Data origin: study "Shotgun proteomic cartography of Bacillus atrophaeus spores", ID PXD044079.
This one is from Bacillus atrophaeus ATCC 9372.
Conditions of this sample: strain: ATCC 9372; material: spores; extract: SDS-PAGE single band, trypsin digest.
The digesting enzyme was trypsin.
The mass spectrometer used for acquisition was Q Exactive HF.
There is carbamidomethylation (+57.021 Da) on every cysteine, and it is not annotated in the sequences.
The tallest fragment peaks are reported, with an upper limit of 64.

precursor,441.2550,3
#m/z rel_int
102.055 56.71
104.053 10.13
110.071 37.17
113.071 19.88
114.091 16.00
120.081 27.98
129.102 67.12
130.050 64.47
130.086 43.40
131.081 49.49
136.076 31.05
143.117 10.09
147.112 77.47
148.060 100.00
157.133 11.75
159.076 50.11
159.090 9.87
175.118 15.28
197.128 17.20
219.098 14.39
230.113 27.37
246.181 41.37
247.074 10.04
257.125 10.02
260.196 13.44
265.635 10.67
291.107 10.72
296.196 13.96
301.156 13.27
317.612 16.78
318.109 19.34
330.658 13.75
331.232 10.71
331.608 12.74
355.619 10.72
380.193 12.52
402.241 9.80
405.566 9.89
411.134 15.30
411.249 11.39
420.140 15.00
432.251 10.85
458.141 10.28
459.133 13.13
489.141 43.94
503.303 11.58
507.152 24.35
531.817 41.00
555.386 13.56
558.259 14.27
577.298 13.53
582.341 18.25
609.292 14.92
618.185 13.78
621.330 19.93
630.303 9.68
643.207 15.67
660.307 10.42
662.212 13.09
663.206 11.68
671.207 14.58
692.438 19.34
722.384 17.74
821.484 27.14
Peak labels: y1 +K at 147.112 | y2 +V at 246.181 | y5 +IPV at 555.386 | y6 +H at 692.438 | y7 +E at 821.484 | y7^2 at 411.249 | y9^2 +AI at 503.303 | y10^2 +G at 531.817 | y11^2 +T at 582.341 | b2 +AS at 159.076 | b7 at 630.303 | y1-H2O at 129.102 | y1-NH3 at 130.086 | y7-H2O^2 at 402.241 | a2 at 131.081 | internal TGA at 230.113 | internal PVV at 296.196 | internal IEH at 380.193 | imm. E at 102.055 | imm. H at 110.071
Proposed peptide: ASTGAIEHIPVVK
Estimated confidence: very strong, 99%
Molecular formula: C59H100N16O18
Monoisotopic mass: 1320.7402 Da
Error: +2.3 ppm
Share of listed intensity explained: 44%
Source protein: 23S rRNA methyltransferase (BATR1942_19090, A0ABM5M3K7)
Protein's organism: Bacillus atrophaeus
Observed mass: 1320.743 Da